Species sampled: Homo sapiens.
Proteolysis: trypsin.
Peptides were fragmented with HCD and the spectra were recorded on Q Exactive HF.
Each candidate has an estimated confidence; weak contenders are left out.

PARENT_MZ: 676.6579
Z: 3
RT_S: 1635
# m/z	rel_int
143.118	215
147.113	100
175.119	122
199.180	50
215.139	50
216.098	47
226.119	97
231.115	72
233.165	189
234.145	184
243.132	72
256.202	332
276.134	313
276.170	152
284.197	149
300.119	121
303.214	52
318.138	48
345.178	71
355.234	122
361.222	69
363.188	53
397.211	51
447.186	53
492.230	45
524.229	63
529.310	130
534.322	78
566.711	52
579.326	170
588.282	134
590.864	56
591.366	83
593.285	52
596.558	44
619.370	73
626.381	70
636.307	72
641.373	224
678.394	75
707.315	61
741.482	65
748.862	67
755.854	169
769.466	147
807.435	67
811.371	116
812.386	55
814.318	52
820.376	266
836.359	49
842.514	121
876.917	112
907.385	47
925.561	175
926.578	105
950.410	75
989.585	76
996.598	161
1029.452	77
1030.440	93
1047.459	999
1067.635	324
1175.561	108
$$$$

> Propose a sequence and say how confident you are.
#1 AGFIESTFKPNENTEESK - very high

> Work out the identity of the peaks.
147.113 (y1); 234.145 (y2); 363.188 (y3); 492.230 (y4); 707.315 (y6); 836.359 (y7); 950.410 (y8); 1047.459 (y9); 524.229 (y9++); 1175.561 (y10); 588.282 (y10++); 755.854 (y13++); 820.376 (y14++); 876.917 (y15++); 276.134 (b3); 345.178 (y3-H2O); 1029.452 (y9-H2O); 1030.440 (y9-NH3); 811.371 (y14-H2O++); 215.139 (internal-IE-CO); 216.098 (internal-NT); 243.132 (internal-IE); 276.170 (internal-FK)

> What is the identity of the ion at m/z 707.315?
m/z 707.315, ion y6, the last 6 residues (NTEESK), charge 1+.

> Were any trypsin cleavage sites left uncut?
The peptide contains none.